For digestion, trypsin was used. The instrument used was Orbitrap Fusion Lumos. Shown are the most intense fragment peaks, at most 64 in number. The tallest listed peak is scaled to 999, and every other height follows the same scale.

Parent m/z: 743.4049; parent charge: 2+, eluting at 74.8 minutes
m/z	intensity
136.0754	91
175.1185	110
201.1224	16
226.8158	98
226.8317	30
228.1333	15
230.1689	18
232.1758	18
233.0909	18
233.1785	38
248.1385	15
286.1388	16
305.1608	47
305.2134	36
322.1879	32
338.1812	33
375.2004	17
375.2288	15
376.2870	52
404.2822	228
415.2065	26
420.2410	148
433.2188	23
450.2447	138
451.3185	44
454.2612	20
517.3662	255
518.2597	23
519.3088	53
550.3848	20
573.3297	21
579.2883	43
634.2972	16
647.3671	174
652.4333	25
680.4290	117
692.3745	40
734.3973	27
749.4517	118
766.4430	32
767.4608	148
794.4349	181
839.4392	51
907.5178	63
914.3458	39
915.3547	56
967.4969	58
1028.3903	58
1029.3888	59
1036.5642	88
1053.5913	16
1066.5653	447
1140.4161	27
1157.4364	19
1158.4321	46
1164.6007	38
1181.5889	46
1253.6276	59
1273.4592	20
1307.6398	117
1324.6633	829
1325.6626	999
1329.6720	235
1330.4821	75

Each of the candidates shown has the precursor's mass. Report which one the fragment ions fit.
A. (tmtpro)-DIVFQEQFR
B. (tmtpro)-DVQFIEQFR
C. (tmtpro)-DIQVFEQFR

B ((tmtpro)-DVQFIEQFR).

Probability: 0.99
Labelled peaks: 175.1185 = y1 | 322.1879 = y2 | 450.2447 = y3 | 579.2883 = y4 | 692.3745 = y5 | 839.4392 = y6 | 967.4969 = y7 | 1066.5653 = y8 | 420.2410 = b1 | 519.3088 = b2 | 647.3671 = b3 | 794.4349 = b4 | 907.5178 = b5 | 1036.5642 = b6 | 305.1608 = y2-NH3 | 433.2188 = y3-NH3 | 766.4430 = a4 | 734.3973 = parent-H2O++ | 375.2004 = int(VQF) | 518.2597 = int(QFIE) | 305.2134 = tag ion